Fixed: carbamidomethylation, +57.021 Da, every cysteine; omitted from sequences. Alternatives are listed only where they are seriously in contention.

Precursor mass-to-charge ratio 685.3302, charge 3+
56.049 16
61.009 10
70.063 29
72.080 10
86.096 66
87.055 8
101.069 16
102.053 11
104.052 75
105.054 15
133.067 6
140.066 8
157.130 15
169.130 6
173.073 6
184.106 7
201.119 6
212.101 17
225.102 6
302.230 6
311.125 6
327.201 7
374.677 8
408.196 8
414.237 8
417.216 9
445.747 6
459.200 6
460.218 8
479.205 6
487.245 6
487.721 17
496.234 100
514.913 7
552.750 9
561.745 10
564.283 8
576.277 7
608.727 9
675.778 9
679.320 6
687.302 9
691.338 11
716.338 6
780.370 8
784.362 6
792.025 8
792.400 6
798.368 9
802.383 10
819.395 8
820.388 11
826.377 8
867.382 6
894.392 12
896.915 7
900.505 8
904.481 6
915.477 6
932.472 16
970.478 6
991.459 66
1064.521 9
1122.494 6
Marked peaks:
  70.063 imm. P
  86.096 imm. L/I
  87.055 imm. N
  101.069 imm. Q
  104.052 imm. M
  105.054 imm. M isotope
  184.106 int(PN-CO)
  212.101 int(PN)
  414.237 b4
  487.721 y8-NH3 2+
  496.234 y8 2+
  552.750 y9-H2O 2+
  561.745 y9 2+
  564.283 y4
  679.320 y5
  691.338 b6
  780.370 y6
  802.383 b8-NH3
  819.395 b8
  894.392 y7
  904.481 a9
  932.472 b9
  991.459 y8
  1122.494 y9
ID: ALQTYNGALMPNTDQNFR (0.99)
PTMs: none
Formula: C88H136N26O29S
Calculated mass: 2052.9687 Da
Intensity explained: 63%
Bond coverage: 9 of 17
Source protein: Polyadenylate-binding protein RBP45 (L484_017833, W9QQ20)
Observed mass: 2052.969 Da
Order taken from the database: A1-T4, Y5-N6, G7-A8, Q15-R18

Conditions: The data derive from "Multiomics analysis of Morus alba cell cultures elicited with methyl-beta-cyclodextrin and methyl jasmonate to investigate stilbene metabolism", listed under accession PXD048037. The origin of the sample is Morus alba. Sample details: material: suspension culture cells; extract: total protein, phenol extraction, tryptic digest. Proteolytic enzyme: trypsin. The fragmentation method was CID, and the measurements were made on 6550 iFunnel Q-TOF LC/MS.